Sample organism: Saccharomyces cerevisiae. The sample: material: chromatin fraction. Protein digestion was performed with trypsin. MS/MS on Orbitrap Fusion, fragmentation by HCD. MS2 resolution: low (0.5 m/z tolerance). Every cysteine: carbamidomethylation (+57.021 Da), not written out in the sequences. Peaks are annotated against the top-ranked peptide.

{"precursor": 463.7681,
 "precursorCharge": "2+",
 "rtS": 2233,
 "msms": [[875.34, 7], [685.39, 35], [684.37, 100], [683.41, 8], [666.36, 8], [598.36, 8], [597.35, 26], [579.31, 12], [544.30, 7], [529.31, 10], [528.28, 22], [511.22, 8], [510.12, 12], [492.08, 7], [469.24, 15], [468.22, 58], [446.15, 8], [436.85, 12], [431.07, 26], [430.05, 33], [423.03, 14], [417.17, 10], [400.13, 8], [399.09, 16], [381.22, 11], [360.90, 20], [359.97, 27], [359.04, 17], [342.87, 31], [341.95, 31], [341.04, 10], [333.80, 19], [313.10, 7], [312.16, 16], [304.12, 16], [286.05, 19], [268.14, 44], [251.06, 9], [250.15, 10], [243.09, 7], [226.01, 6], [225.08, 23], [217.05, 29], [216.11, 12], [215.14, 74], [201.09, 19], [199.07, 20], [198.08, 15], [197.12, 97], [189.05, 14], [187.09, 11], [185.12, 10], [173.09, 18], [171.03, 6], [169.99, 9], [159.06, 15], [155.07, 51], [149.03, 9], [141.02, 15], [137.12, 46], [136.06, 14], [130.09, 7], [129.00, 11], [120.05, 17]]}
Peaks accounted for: 155.07 = y1; 268.14 = y2; 381.22 = y3; 468.22 = y4; 597.35 = y5; 684.37 = y6; 342.87 = y6²⁺; 243.09 = b2; 137.12 = y1-H2O; 250.15 = y2-H2O; 579.31 = y5-H2O; 666.36 = y6-H2O; 225.08 = b2-H2O; 312.16 = b3-H2O; 215.14 = a2; 469.24 = y4 iso1; 598.36 = y5 iso1; 685.39 = y6 iso1
Top candidate: ELSESILK[Label:13C(6)15N(2)]
Conf.: near certain
Also possible: none
Modified residues: a heavy SILAC label on K8
Precursor error: +0.5 ppm
Share of listed intensity explained: 44%
Taxon: Saccharomyces cerevisiae
Residues the ladder does not order: E1-L2